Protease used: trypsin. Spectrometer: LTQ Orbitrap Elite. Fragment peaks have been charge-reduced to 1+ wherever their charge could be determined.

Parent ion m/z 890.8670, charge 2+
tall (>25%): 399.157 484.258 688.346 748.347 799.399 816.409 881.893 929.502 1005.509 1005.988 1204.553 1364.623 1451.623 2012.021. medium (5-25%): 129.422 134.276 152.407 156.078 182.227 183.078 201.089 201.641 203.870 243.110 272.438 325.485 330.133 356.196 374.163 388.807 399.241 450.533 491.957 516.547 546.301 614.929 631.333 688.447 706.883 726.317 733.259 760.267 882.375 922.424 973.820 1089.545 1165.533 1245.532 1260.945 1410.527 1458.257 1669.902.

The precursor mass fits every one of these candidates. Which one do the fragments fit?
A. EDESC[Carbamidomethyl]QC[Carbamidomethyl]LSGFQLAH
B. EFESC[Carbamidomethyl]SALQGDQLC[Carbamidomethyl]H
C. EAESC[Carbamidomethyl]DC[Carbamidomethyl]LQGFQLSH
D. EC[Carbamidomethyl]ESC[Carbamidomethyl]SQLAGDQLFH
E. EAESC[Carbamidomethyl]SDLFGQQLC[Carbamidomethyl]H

C, i.e. EAESC[Carbamidomethyl]DC[Carbamidomethyl]LQGFQLSH. Ion types: b and y; matched: 1 for A, 1 for B, 12 for C, 1 for D and 6 for E.

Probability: 99%
Fragment ions: 156.078 -> y1, 183.078 -> b2-18, 201.089 -> b2, 243.110 -> y2, 330.133 -> b3, 356.196 -> y3, 399.157 -> b4-18, 484.258 -> y4, 631.333 -> y5, 688.346 -> y6, 726.317 -> y12(2+), 816.409 -> y7, 882.375 -> precursor-17(2+), 929.502 -> y8, 1204.553 -> y10, 1451.623 -> y12